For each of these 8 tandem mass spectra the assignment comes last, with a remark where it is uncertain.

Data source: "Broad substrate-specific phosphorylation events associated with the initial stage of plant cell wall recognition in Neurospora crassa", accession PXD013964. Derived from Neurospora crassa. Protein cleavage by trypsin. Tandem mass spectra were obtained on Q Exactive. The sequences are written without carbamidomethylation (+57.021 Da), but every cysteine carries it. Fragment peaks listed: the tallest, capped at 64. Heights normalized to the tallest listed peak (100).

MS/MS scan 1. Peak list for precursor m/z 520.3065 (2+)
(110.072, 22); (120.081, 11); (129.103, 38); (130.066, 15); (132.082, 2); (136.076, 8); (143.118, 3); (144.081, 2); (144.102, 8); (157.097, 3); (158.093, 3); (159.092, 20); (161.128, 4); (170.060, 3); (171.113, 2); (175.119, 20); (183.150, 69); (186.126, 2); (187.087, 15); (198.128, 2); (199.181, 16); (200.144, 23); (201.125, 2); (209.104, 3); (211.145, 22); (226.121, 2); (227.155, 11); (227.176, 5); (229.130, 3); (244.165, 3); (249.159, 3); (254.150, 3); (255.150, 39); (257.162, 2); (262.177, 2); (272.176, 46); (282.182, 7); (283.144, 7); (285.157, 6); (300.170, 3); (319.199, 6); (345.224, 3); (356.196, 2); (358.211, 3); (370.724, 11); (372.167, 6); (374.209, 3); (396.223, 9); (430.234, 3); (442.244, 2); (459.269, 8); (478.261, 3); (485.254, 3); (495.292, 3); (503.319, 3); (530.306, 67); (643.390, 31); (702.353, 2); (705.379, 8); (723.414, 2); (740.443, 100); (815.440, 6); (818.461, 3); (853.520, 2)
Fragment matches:
- 175.119: y(1) +R
- 345.224: y(3) +VA
- 459.269: y(4) +N
- 530.306: y(5) +A
- 643.390: y(6) +I
- 740.443: y(7) +P
- 370.724: y(7)^2
- 853.520: y(8) +L
- 300.170: b(2) +WL
- 158.093: y(1)-NH3
- 229.130: y(2)-NH3
- 442.244: y(4)-NH3
- 723.414: y(7)-NH3
- 272.176: a(2)
- 143.118: internal VA-CO
- 171.113: internal VA
- 183.150: internal LP-CO
- 211.145: internal LP
- 282.182: internal PIA
- 285.157: internal ANV
- 356.196: internal ANVA
- 396.223: internal PIAN
- 495.292: internal PIANV
- 159.092: immonium W
Putative peptide: WLPIANVAR (confidence 0.99)
Mods: none
Protein: CCAAT-binding protein subunit HAP3 (NCU09248, V5IQF3)
Residues: 49-57
Residues whose order the peaks leave open: V7-A8

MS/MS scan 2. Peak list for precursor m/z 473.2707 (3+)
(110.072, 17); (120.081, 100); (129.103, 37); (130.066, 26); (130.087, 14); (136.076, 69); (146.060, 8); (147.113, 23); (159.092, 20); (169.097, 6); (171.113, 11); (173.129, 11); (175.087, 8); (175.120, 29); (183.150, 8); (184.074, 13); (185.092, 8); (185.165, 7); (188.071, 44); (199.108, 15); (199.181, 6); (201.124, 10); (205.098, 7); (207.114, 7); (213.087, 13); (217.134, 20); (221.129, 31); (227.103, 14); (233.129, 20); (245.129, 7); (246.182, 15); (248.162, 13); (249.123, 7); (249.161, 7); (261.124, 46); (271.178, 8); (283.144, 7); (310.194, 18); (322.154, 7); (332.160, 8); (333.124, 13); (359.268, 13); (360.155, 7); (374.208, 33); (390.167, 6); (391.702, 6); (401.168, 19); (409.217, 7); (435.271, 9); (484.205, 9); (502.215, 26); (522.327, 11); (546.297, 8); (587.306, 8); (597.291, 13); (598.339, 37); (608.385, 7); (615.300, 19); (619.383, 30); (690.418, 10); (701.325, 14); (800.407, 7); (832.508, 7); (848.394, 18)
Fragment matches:
- 147.113: y(1) +K
- 246.182: y(2) +V
- 359.268: y(3) +L
- 522.327: y(4) +Y
- 619.383: y(5) +P
- 310.194: y(5)^2
- 690.418: y(6) +A
- 199.108: b(2) +TP
- 502.215: b(5) +TSD
- 615.300: b(6) +L
- 129.103: y(1)-H2O
- 130.087: y(1)-NH3
- 484.205: b(5)-H2O
- 597.291: b(6)-H2O
- 171.113: a(2)
- 587.306: a(6)
- 332.160: internal APY
- 374.208: internal PYL
- 401.168: internal PTSD
- 136.076: immonium Y
Putative peptide: TPTSDLLAPYLVK (confidence 0.99)
Mods: none
Protein: Leucine--tRNA ligase, cytoplasmic (leu-6, P10857)
Residues: 470-482
Residues whose order the peaks leave open: T1-P2, T3-D5

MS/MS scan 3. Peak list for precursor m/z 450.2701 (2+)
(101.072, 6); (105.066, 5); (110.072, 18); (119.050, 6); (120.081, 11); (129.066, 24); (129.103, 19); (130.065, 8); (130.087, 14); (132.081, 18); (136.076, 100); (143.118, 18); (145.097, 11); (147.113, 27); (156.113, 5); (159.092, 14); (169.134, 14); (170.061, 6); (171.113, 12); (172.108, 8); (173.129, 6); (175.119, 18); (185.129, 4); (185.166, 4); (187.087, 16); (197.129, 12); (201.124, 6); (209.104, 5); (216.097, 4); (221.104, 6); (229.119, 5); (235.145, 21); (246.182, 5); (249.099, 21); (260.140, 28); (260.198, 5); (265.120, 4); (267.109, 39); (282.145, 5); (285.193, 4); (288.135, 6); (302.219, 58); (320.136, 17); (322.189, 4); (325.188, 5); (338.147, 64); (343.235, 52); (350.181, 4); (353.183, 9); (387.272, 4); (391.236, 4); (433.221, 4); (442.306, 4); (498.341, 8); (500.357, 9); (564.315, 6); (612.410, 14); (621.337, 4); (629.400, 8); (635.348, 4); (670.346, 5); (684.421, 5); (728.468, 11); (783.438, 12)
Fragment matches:
- 147.113: y(1) +K
- 246.182: y(2) +V
- 343.235: y(3) +P
- 442.306: y(4) +V
- 612.410: y(6) +GL
- 288.135: b(2) +TW
- 129.103: y(1)-H2O
- 130.087: y(1)-NH3
- 391.236: y(7)-NH3^2
- 260.140: a(2)
- 159.092: immonium W
Putative peptide: TWGLVPVK (confidence 0.99)
Mods: none
Protein: Uncharacterized protein (NCU06915, Q7S3D8)
Residues: 334-341
Residues whose order the peaks leave open: T1-W2, G3-L4

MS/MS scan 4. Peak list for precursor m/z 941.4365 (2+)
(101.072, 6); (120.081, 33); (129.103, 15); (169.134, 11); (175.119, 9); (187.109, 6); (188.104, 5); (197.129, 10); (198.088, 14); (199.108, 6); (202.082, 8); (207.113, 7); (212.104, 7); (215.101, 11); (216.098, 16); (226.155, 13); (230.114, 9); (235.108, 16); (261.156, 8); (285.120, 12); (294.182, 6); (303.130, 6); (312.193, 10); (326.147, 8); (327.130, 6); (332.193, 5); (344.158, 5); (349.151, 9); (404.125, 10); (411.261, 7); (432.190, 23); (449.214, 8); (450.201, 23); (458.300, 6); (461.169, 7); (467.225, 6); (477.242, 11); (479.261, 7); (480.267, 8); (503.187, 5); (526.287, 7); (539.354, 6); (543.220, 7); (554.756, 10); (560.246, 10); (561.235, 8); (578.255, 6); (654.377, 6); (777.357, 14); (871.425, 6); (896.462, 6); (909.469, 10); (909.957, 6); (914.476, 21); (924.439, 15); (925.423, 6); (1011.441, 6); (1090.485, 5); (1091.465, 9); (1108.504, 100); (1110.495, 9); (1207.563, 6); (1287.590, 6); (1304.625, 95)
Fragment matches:
- 175.119: y(1) +R
- 477.242: y(4) +NST
- 777.357: y(7) +GNE
- 1011.441: y(9) +SF
- 1108.504: y(10) +P
- 554.756: y(10)^2
- 1207.563: y(11) +V
- 1304.625: y(12) +P
- 235.108: b(2) +FS
- 349.151: b(3) +N
- 450.201: b(4) +T
- 578.255: b(5) +Q
- 871.425: b(8) +PVP
- 1090.485: y(10)-H2O
- 1091.465: y(10)-NH3
- 1287.590: y(12)-NH3
- 432.190: b(4)-H2O
- 560.246: b(5)-H2O
- 561.235: b(5)-NH3
- 207.113: a(2)
- 169.134: internal PV-CO
- 188.104: internal NT-CO
- 197.129: internal PV
- 198.088: internal NT-H2O
- 202.082: internal SN
- 212.104: internal TQ-H2O
- 216.098: internal NT
- 230.114: internal TQ
- 285.120: internal SNT-H2O
- 294.182: internal PVP
- 303.130: internal SNT
- 326.147: internal NTQ-H2O
- 344.158: internal NTQ
- 101.072: immonium Q
- 120.081: immonium F
Putative peptide: FSNTQPVPSFGNENSTR (confidence 0.99)
Mods: none
Protein: Zuotin (NCU03009, Q1K934)
Residues: 203-219
Residues whose order the peaks leave open: F1-S2, S9-F10, G11-E13, N14-T16

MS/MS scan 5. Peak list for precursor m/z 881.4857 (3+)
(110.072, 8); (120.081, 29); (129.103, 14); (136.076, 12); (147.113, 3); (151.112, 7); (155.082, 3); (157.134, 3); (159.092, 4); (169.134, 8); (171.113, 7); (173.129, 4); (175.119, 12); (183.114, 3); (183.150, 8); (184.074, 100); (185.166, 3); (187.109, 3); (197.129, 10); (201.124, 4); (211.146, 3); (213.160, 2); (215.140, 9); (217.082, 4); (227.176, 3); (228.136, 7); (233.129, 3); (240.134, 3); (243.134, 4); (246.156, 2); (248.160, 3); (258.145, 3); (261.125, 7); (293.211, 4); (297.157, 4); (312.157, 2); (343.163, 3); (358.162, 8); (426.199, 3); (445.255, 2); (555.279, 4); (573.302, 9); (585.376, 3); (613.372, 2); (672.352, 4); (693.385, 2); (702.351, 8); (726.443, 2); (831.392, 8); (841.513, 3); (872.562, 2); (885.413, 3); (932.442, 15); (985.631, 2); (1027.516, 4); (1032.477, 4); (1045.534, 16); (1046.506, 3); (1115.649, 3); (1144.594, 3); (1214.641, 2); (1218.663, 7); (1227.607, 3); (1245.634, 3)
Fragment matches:
- 175.119: y(1) +R
- 246.156: y(2) +A
- 445.255: y(4) +AQ
- 573.302: y(5) +Q
- 702.351: y(6) +E
- 831.392: y(7) +E
- 932.442: y(8) +T
- 1045.534: y(9) +L
- 1144.594: y(10) +V
- 1245.634: y(11) +T
- 187.109: b(2) +VS
- 672.352: b(7)
- 343.163: y(6)-NH3^2
- 1027.516: y(9)-H2O
- 555.279: b(6)-H2O
- 240.134: internal TGV-H2O
- 258.145: internal TGV
- 613.372: internal PVIFGV
- 120.081: immonium F
Putative peptide: VSLDTGVPVIFGVLTVLTEEQAQAR (confidence 0.99)
Mods: none
Protein: 6,7-dimethyl-8-ribityllumazine synthase (NCU09371, Q7RVJ3)
Residues: 145-169
Residues whose order the peaks leave open: V1-S2, L3-V7, P8-L14, A22-Q23

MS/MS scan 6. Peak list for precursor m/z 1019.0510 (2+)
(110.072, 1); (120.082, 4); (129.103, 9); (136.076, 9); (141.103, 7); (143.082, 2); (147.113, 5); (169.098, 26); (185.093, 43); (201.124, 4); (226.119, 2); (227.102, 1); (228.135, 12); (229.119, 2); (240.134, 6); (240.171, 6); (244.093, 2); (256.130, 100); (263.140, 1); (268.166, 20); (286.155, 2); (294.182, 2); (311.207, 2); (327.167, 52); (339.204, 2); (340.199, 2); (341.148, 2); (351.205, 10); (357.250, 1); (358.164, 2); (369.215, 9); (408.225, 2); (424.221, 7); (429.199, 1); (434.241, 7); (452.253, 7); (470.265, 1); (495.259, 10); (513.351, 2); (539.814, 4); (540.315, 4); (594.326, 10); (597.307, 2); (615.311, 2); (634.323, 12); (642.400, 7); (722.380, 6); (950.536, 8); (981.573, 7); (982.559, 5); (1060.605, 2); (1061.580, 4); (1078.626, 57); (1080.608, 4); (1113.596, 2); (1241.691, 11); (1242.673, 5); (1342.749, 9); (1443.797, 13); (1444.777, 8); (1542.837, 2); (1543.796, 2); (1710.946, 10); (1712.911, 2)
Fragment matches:
- 147.113: y(1) +K
- 357.250: y(3) +PL
- 513.351: y(4) +R
- 642.400: y(5) +E
- 981.573: y(8) +PLE
- 1078.626: y(9) +P
- 539.814: y(9)^2
- 1241.691: y(10) +Y
- 1342.749: y(11) +T
- 1443.797: y(12) +T
- 1710.946: y(15) +PAV
- 185.093: b(2) +[Acetyl]-AA
- 256.130: b(3) +A
- 327.167: b(4) +A
- 424.221: b(5) +P
- 495.259: b(6) +A
- 594.326: b(7) +V
- 129.103: y(1)-H2O
- 1060.605: y(9)-H2O
- 228.135: a(3)
- 141.103: internal AP-CO
- 143.082: internal AA
- 169.098: internal AP
- 201.124: internal VT
- 240.134: internal AAP
- 268.166: internal PAV
- 339.204: internal APAV
- 369.215: internal PAVT
- 470.265: internal PAVTT
- 722.380: internal PPLEER
- 136.076: immonium Y
- 540.315: y(9)^2 iso1
Putative peptide: [Acetyl]-AAAAPAVTTYPPLEERPLK (confidence 0.99)
Mods: acetylation on the N-terminus
Protein: Phosphomannomutase (sec53, Q7SCR9)
Residues: 2-20
Residues whose order the peaks leave open: A1-A2, P12-E14, P17-L18

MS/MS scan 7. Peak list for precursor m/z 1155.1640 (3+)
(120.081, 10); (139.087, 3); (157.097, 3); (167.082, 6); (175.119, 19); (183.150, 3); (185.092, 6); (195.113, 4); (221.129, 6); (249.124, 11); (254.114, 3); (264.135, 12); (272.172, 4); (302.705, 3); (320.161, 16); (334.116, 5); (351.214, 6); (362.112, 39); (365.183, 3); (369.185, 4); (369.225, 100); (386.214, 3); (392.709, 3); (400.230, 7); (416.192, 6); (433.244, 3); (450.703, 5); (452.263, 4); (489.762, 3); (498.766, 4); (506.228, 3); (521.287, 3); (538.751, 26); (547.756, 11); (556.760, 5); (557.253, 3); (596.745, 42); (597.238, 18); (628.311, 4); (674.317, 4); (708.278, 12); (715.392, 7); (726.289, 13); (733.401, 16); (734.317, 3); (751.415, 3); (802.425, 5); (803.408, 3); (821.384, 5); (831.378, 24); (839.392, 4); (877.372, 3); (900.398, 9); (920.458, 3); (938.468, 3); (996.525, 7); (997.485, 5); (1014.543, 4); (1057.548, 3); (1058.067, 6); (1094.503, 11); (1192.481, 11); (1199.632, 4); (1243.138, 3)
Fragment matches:
- 175.119: y(1) +R
- 272.172: y(2) +P
- 369.225: y(3) +P
- 734.317: y(6) +PST[Phospho]
- 831.378: y(7) +P
- 416.192: y(7)^2
- 1192.481: y(10) +PPS[Phospho]
- 596.745: y(10)^2
- 249.124: b(2) +TF
- 320.161: b(3) +A
- 433.244: b(4) +L
- 839.392: b(8)
- 938.468: b(9) +V
- 351.214: y(3)-H2O
- 452.263: y(4)-H3PO4
- 733.401: y(7)-H3PO4
- 900.398: y(8)-H3PO4
- 450.703: y(8)-H3PO4^2
- 1094.503: y(10)-H3PO4
- 547.756: y(10)-H3PO4^2
- 674.317: b(7)-H2O
- 821.384: b(8)-H2O
- 920.458: b(9)-H2O
- 221.129: a(2)
- 157.097: internal VG
- 167.082: internal PS-H2O
- 185.092: internal PS
- 195.113: internal PP
- 362.112: internal PPS[Phospho]
- 120.081: immonium F
Putative peptide: TFALSDGFVGTDPSPSSCSSSALPPS[Phospho]PPST[Phospho]PPR (confidence 0.80) or TFALSDGFVGTDPSPSSCSSSALPPS[Phospho]PPS[Phospho]TPPR (confidence 0.10)
Positional isomers that this scan does not fully resolve.
Protein: Nitrite reductase [NAD(P)H] (nit-6, P38681)
Residues: 986-1018

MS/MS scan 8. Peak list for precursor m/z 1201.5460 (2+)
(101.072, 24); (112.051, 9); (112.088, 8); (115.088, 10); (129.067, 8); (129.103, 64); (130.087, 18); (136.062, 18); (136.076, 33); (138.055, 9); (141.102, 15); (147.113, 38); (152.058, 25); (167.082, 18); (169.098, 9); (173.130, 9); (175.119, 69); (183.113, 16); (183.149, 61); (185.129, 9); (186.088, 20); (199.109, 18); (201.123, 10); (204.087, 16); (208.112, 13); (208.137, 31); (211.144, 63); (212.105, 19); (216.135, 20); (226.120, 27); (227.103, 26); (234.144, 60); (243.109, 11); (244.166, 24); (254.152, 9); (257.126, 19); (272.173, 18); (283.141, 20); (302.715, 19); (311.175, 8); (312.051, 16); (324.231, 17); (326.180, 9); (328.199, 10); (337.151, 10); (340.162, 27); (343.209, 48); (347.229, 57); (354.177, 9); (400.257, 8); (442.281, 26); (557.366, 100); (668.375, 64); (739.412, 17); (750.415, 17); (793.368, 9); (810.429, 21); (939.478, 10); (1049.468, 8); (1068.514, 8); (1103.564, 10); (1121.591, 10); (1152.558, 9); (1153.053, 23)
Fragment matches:
- 147.113: y(1) +K
- 234.144: y(2) +S
- 347.229: y(3) +I
- 557.366: y(5) +PI
- 1121.591: y(11)
- 400.257: b(4)
- 129.103: y(1)-H2O
- 130.087: y(1)-NH3
- 216.135: y(2)-H2O
- 1103.564: y(11)-H2O
- 183.113: b(2)-NH3
- 1068.514: b(11)-H3PO4
- 1152.558: parent-H3PO4^2
- 324.231: internal PII
- 101.072: immonium Q
- 136.076: immonium Y
- 1153.053: parent-H3PO4^2 iso1
Putative peptide: KATVGQNNGS[Phospho]EDGETGGYPIISK (confidence 0.70) or KATVGQNNGSEDGET[Phospho]GGYPIISK (confidence 0.15) or KAT[Phospho]VGQNNGSEDGETGGYPIISK (confidence 0.05)
Positional isomers that this scan does not fully resolve.
Protein: choline-phosphate cytidylyltransferase (NCU03880, Q7RXH0)
Residues: 141-163